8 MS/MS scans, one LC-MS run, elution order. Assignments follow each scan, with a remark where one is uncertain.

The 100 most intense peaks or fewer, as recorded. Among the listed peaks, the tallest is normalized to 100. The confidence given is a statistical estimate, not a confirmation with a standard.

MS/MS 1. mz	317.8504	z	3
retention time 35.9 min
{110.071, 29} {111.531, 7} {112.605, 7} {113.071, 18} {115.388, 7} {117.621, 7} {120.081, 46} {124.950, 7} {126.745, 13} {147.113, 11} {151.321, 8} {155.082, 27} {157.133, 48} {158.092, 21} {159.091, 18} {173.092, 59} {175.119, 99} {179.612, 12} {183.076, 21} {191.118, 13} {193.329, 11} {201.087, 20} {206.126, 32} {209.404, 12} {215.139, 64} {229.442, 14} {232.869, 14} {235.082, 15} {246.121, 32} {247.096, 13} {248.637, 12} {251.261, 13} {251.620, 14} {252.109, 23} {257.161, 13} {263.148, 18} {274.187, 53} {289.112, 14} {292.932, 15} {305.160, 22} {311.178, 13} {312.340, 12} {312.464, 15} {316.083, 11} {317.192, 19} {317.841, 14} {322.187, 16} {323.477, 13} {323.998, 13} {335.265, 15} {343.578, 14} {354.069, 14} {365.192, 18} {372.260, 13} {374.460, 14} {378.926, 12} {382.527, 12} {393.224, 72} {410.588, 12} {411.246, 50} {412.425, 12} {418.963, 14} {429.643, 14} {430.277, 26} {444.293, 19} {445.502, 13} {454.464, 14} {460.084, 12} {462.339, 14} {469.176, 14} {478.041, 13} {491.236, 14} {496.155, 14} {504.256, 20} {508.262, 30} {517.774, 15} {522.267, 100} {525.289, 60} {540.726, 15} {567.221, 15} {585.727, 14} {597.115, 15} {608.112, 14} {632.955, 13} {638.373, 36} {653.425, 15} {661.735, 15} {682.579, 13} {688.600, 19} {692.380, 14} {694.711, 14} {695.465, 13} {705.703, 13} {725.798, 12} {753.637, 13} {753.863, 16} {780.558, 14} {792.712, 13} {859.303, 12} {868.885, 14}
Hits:
- LEALNHVR (fairly confident, 85%)
- other (doubtful, 15%)
Explained intensity: 27%; Protein match: Sucrose phosphatase-like domain-containing protein (CHLRE_36g759647v5, A0A2K3CMV5); Position in protein: 339-346; Neutral mass: 950.529 Da
Interpreted peaks: 175.119 -> y1; 274.187 -> y2; 411.246 -> y3; 206.126 -> y3^2; 525.289 -> y4; 263.148 -> y4^2; 638.373 -> y5; 158.092 -> y1-17; 257.161 -> y2-17; 508.262 -> y4-17; 311.178 -> y5-17^2; 692.380 -> y6-17; 215.139 -> a2; 365.192 -> internal LNH; 110.071 -> immonium H

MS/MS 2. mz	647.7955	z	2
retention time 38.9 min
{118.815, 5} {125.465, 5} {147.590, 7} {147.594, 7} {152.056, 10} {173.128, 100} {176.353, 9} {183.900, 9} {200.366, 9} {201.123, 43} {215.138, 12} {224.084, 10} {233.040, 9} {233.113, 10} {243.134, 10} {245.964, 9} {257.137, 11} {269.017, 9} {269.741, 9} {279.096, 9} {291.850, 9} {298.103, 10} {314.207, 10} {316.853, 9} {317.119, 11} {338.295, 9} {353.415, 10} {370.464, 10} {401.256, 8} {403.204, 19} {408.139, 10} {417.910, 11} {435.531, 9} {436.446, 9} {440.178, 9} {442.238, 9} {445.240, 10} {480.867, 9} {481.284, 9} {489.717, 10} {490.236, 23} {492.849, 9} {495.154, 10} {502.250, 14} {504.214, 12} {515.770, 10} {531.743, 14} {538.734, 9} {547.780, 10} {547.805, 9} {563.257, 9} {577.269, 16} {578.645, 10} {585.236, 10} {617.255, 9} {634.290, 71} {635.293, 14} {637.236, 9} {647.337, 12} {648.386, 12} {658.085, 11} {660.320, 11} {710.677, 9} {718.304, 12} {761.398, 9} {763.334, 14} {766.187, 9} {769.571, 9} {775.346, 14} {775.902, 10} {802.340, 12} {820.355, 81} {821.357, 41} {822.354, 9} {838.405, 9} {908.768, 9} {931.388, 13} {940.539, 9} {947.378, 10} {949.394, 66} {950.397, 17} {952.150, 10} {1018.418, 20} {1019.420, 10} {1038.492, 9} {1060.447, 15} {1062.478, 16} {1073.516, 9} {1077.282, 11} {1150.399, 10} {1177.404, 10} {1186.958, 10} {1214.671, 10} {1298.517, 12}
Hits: not identified
Neutral mass: 1293.576 Da

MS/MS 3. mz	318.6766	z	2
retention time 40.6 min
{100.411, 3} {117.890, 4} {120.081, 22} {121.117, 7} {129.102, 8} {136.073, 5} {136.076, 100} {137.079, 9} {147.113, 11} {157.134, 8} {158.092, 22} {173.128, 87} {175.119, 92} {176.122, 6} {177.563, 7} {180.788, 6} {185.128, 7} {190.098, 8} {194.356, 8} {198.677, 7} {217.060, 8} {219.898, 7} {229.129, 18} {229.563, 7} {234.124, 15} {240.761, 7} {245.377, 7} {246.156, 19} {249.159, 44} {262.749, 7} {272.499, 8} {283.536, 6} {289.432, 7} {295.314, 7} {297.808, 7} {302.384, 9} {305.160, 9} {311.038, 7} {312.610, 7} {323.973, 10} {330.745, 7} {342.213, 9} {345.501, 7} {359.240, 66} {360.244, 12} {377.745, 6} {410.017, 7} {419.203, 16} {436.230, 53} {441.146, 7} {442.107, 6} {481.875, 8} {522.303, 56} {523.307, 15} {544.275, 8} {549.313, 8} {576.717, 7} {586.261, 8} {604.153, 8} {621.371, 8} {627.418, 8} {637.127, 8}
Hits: unidentified
Neutral mass: 635.339 Da

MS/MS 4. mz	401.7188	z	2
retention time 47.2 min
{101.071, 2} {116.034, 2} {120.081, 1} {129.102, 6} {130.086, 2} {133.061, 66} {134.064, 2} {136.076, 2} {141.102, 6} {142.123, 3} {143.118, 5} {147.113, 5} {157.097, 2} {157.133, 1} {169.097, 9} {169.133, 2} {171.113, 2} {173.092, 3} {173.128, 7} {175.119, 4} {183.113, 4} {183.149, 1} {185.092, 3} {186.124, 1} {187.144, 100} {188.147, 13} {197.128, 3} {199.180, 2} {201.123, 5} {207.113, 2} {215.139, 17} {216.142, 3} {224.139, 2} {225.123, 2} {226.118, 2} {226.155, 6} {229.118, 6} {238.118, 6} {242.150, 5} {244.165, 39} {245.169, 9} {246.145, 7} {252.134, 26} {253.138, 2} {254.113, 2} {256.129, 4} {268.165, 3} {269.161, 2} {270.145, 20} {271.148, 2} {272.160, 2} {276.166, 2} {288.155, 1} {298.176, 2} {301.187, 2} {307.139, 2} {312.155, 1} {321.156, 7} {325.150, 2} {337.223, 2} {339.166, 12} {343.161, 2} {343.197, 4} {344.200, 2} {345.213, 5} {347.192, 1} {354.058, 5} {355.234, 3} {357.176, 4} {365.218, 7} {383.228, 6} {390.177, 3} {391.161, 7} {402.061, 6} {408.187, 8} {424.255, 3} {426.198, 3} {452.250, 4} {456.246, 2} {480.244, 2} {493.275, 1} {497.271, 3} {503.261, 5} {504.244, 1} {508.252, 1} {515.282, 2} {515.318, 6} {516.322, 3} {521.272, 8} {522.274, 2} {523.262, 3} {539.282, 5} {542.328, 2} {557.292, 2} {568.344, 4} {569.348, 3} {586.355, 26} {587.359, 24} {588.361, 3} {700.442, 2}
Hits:
- TVSDVGPK (tentative, 40%)
- other (tentative, 60%)
Neutral mass: 801.423 Da
Interpreted peaks: 147.113 -> y1; 244.165 -> y2; 301.187 -> y3; 515.282 -> y5; 201.123 -> b2; 288.155 -> b3; 129.102 -> y1-18; 130.086 -> y1-17; 226.155 -> y2-18; 383.228 -> y4-17; 497.271 -> y5-18; 183.113 -> b2-18; 270.145 -> b3-18; 173.128 -> a2; 245.169 -> y2 isotope; 271.148 -> b3-18 isotope

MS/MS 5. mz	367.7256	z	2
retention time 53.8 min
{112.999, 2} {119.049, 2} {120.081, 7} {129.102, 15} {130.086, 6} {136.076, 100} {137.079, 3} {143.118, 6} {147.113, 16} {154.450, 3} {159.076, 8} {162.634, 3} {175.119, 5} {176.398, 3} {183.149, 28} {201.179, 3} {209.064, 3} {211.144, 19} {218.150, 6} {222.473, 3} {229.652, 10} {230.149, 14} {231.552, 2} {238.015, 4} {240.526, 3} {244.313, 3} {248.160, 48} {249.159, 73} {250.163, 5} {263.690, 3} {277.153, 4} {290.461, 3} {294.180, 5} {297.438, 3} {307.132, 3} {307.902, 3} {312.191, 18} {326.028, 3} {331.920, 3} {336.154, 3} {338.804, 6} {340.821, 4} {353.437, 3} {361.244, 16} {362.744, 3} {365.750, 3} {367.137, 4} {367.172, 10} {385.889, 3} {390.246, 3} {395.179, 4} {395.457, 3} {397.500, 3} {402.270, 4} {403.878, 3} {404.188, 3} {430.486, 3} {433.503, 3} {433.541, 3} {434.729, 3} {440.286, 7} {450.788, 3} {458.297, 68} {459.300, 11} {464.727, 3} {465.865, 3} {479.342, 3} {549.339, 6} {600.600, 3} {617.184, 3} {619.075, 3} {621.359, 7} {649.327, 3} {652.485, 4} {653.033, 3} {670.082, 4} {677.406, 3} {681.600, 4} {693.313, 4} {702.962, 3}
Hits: unassigned
Neutral mass: 733.437 Da

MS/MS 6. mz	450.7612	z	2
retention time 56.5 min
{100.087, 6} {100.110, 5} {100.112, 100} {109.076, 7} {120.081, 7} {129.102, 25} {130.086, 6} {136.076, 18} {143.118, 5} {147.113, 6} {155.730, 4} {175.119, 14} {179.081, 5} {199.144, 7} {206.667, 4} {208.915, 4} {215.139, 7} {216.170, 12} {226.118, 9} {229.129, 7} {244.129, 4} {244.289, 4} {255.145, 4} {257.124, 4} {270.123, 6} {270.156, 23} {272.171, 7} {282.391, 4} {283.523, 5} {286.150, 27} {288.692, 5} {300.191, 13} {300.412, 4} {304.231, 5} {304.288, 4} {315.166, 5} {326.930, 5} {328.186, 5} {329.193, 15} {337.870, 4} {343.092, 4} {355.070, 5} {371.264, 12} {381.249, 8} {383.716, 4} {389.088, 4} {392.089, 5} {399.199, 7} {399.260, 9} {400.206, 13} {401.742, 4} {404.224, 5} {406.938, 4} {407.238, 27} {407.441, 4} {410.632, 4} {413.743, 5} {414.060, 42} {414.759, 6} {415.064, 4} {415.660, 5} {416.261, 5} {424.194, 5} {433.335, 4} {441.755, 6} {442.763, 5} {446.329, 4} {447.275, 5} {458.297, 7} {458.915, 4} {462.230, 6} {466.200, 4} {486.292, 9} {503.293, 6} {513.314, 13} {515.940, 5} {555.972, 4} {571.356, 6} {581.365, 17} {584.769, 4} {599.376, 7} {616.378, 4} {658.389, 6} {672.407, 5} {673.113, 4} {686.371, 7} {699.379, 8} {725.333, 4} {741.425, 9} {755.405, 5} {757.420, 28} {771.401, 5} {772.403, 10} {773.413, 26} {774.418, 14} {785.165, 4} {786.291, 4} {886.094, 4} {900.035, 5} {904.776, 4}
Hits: unknown
Neutral mass: 899.508 Da

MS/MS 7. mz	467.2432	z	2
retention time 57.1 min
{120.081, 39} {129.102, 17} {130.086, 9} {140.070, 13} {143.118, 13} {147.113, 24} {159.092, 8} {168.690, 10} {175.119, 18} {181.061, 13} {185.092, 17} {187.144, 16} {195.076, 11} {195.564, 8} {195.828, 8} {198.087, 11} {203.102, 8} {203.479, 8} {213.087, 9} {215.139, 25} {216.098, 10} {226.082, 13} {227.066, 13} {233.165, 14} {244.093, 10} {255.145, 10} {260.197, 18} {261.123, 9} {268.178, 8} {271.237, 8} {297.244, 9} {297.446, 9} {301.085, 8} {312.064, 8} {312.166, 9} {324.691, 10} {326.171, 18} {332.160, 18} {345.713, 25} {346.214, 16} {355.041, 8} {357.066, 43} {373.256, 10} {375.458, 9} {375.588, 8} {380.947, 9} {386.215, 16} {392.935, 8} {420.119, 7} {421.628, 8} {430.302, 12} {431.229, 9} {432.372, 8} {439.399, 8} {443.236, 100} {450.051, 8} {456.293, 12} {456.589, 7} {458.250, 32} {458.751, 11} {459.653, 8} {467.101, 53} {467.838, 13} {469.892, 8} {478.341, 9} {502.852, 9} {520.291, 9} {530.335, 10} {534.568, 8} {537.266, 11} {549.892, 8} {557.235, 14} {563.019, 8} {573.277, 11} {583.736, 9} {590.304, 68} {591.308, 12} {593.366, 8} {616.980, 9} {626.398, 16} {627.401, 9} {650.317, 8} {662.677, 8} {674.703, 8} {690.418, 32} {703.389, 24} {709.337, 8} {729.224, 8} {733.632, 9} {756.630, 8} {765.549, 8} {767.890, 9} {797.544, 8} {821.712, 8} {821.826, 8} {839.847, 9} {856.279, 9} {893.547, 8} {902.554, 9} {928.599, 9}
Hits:
- ETLFGGGPR (fairly confident, 95%)
Explained intensity: 25%; Protein match: CR008 protein (CHLRE_03g169900v5, Q84X79); Position in protein: 87-95; Neutral mass: 932.472 Da
Interpreted peaks: 175.119 -> y1; 386.215 -> y4; 443.236 -> y5; 590.304 -> y6; 703.389 -> y7; 255.145 -> y2-17; 312.166 -> y3-17; 573.277 -> y6-17; 213.087 -> b2-18; 326.171 -> b3-18; 203.102 -> a2; 120.081 -> immonium F; 591.308 -> y6 isotope

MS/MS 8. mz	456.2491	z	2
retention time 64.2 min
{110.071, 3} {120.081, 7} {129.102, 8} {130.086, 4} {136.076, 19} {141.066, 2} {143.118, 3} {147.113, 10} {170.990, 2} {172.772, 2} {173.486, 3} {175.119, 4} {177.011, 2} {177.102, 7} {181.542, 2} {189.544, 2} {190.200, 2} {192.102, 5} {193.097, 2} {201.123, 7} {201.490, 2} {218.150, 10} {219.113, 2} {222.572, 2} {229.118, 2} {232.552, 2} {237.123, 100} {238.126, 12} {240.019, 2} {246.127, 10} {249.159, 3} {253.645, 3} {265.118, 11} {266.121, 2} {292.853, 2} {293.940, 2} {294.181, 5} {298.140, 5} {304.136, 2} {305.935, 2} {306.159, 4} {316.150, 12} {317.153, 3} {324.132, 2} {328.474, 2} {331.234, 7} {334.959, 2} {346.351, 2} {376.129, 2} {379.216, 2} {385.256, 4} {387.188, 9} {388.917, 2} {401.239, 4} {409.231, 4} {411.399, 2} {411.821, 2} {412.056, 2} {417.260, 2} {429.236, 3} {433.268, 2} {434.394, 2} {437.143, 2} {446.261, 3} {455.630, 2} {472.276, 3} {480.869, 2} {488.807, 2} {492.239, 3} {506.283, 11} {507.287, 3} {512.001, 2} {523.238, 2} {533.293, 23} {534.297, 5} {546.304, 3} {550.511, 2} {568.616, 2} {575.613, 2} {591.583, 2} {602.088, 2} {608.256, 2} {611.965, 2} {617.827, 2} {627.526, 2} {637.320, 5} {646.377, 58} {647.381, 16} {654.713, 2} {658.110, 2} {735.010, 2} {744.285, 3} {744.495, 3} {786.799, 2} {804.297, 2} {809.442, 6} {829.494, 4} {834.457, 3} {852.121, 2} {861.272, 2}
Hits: none found
Neutral mass: 910.484 Da
Some peaks fit a peptide that may have been co-isolated: TYLSDLAK, charge 2, m/z 455.75; its peaks: 147.113 -> y1; 218.150 -> y2; 265.118 -> b2; 331.234 -> y3; 446.261 -> y4; 533.293 -> y5; 646.377 -> y6; 809.442 -> y7

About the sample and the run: The biological source of the sample is Chlamydomonas reinhardtii. Experimental condition: material: soluble secretome of mating gametes; extract: SDS-PAGE gel slice, tryptic digest. The peptides result from digestion with trypsin. Mass spectrometer used: Orbitrap Fusion.